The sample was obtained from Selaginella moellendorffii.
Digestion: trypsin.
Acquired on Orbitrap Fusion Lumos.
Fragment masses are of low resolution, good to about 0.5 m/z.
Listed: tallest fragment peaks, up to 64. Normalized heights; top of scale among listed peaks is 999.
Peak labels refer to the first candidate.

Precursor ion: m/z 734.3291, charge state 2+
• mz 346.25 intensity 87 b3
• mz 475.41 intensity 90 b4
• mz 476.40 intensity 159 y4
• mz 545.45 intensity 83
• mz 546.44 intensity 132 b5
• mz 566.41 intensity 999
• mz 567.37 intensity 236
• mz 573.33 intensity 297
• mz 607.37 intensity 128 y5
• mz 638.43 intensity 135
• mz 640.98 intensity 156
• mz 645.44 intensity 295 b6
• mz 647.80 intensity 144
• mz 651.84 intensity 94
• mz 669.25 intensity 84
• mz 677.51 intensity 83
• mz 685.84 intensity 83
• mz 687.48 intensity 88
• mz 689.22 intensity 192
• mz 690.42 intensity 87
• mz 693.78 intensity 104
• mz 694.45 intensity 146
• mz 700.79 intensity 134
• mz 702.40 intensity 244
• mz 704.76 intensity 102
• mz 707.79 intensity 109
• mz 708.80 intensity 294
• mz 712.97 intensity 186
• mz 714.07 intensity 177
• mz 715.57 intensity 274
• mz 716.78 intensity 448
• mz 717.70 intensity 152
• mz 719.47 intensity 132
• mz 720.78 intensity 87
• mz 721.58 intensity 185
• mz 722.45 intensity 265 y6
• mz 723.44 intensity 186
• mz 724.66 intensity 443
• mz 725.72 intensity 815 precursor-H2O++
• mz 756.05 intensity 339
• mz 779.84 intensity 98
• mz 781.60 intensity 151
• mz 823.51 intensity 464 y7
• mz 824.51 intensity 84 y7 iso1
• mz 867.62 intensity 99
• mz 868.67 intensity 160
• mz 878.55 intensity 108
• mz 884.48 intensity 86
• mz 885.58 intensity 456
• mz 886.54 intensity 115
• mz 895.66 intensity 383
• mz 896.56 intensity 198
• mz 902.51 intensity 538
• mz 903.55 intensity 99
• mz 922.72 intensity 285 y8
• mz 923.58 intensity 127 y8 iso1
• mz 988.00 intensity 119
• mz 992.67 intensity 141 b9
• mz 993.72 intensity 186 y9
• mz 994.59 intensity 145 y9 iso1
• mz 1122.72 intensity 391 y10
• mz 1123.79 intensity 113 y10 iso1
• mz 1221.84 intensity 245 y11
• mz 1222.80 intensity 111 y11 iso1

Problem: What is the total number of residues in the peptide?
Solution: 13 residues long.

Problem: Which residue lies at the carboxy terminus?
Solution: Arginine, R.

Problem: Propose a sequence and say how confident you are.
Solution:
* M(+15.99)VVEAVTDMGEDR - 99%

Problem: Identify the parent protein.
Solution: T-complex protein 1 subunit eta (SELMODRAFT_168086, D8R5K9), residues 180 to 192.

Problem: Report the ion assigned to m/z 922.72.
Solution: The peak at m/z 922.72 is assigned to y8, which represents the last 8 residues (VTDMGEDR), charge 1+.